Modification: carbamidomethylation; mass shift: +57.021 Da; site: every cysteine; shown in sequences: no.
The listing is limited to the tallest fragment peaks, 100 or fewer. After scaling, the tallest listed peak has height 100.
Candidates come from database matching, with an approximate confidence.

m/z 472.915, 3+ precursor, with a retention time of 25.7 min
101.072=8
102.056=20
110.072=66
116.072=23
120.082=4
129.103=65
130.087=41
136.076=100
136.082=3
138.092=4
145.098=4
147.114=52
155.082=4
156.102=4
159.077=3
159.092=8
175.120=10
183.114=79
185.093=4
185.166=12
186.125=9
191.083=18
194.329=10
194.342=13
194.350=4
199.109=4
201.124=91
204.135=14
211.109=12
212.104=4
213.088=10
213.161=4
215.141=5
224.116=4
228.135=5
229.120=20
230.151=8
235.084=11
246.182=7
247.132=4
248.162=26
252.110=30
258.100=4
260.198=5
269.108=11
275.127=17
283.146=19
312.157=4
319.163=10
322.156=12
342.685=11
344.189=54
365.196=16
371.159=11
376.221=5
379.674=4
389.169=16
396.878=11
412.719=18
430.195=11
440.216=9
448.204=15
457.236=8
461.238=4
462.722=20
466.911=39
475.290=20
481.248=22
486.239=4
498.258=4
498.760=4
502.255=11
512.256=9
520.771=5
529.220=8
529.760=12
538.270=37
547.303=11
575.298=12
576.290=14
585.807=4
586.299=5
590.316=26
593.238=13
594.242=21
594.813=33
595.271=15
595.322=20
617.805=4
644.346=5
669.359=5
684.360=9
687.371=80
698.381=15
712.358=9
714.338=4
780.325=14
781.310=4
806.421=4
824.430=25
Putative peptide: EVINHHPDVQTK
Certainty: 0.99
Mods: none
Chemical formula: C61H97N19O20
Calculated mass: 1415.7157 Da
Matched intensity: 63%
Source protein: Terminal uridylyltransferase 7 (TUT7, Q5VYS8)
Species: Homo sapiens
Measured neutral mass: 1415.723 Da
Assignments:
imm(Q) 101.072
a1 102.056
imm(H) 110.072
y2-NH3++ 116.072
y1-H2O 129.103
y1-NH3 130.087
y1 147.114
int. PD-CO 185.093
int. VI-CO 185.166
a2 201.124
b2-H2O 211.109
int. PD 213.088
int. VI 213.161
int. NH-CO 224.116
int. IN 228.135
b2 229.120
y2-H2O 230.151
int. HH-CO 247.132
y2 248.162
int. NH 252.110
int. HH 275.127
int. PDV 312.157
y6++ 344.189
int. INH 365.196
y3 376.221
int. NHH 389.169
y10+++ 396.878
y7++ 412.719
int. PDVQ 440.216
b8-H2O++ 462.722
precursor-H2O+++ 466.911
y4 475.290
y8++ 481.248
int. INHH 502.255
b9-H2O++ 512.256
y9-NH3++ 529.760
y9++ 538.270
b5-H2O 575.298
b10-H2O++ 576.290
y10-H2O++ 585.807
y10-NH3++ 586.299
y5 590.316
y10++ 594.813
y11++ 644.346
y6-H2O 669.359
y6 687.371
b6-H2O 712.358
y7-H2O 806.421
y7 824.430

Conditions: Origin (species): Homo sapiens. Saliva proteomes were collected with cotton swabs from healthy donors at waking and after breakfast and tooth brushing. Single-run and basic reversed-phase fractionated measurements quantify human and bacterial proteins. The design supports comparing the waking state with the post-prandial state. Conditions of this sample: material: saliva; clinical group: healthy; fraction: 7. The digest was prepared with trypsin. Fragmented using HCD.